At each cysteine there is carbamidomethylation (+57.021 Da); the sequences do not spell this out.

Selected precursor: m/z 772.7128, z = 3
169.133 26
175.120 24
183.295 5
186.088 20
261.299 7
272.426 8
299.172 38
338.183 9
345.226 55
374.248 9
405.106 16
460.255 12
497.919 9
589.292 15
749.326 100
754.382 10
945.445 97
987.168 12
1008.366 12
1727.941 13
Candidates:
* ASSEM[Oxidation]GAVLEQLEQPNRDLGR | low, 60%
Observed mass: 2315.117 Da
Interpreted peaks:
175.120	y1+
345.226	y3+
460.255	y4+
749.326	b8+

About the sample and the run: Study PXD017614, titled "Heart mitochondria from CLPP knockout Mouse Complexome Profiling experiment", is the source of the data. Material from Mus musculus was analysed. Digested with trypsin. For these measurements the instrument was Q Exactive. Peaks come from MaxQuant's processed lists, in which most multiply charged fragments are given as 1+.